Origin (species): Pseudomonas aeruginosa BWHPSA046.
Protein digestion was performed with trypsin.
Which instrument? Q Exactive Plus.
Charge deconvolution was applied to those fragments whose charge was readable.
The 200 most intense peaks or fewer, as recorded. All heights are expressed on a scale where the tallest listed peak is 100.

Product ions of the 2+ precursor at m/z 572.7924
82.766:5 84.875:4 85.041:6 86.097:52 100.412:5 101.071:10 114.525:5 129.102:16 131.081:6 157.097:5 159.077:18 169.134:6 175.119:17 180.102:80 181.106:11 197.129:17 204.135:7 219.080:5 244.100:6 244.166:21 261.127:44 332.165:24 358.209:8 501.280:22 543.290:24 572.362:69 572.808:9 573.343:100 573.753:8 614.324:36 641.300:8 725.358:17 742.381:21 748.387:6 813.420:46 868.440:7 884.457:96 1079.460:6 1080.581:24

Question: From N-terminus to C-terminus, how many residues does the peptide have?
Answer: 11 residues in total.

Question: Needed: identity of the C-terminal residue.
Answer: That is lysine (K).

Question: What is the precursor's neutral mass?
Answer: Using (m/z − 1.00728) × 2, the mass is 1143.570 Da.

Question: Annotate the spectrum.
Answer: 86.097 is L/I immonium, 101.071 is Q immonium, 129.102 is y1-H2O, 197.129 is b2-CH4SO, 219.080 is M[Oxidation]A internal, 244.166 is y2, 261.127 is b2, 332.165 is b3, 358.209 is y3, 543.290 is y5, 614.324 is y6, 641.300 is b7-H2O, 725.358 is y7-NH3, 742.381 is y7, 813.420 is y8, 884.457 is y9

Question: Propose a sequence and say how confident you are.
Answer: LM[Oxidation]AAQAGQNPK
How sure: 0.99

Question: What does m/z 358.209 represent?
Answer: The annotation at m/z 358.209 is y3, which stands for the last 3 residues (NPK), charge 1+.

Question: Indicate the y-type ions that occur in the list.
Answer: y2, y3, y5, y6, y7, y8 and y9.

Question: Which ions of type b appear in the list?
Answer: b2 and b3.